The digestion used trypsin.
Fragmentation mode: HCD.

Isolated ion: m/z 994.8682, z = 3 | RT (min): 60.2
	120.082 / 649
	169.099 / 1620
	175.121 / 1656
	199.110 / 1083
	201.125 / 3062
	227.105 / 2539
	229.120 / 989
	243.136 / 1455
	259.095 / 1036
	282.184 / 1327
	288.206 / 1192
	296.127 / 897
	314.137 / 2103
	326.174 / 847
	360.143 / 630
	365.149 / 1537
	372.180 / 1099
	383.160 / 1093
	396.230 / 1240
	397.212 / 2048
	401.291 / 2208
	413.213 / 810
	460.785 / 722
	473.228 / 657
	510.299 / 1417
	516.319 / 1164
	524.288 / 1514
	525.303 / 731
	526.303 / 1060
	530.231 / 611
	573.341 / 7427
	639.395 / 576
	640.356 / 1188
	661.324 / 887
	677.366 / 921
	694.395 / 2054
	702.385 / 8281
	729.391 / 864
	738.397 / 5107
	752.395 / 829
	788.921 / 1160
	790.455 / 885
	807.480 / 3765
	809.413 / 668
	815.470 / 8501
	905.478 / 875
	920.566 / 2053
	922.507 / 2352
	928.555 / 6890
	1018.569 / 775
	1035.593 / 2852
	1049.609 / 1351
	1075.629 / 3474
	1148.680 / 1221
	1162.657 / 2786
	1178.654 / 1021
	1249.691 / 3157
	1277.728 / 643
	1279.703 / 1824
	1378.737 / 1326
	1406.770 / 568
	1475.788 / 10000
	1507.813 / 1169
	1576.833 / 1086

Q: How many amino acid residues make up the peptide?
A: It has 27 residues.

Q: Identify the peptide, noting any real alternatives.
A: DIPAINQGLILEETPESSFLIEGDIIR, probability 99%

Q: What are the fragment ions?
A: y1 175.121, y2 288.206, y3 401.291, y4 516.319, y5 573.341, y6 702.385, y7 815.470, y8 928.555, y9 1075.629, y10 1162.657, y11 1249.691, y12 1378.737, y13 1475.788, y13 2+ 738.397, y14 1576.833, y14 2+ 788.921, b2 229.120, b3 326.174, b4 397.212, b5 510.299, b7 752.395, b9 922.507, b10 1035.593, b11 1148.680, b12 1277.728, b13 1406.770, b14 1507.813, y13-H2O 2+ 729.391, b9-NH3 905.478, b10-NH3 1018.569, a2 201.125, PA internal 169.099, TP internal 199.110, PE internal 227.105, LE internal 243.136, EE internal 259.095, IPA internal 282.184, PES-H2O internal 296.127, PES internal 314.137, EET internal 360.143, LEE internal 372.180, PAIN internal 396.230, LEET internal 473.228, PAINQ internal 524.288, PESSFL internal 661.324, Imm-F 120.082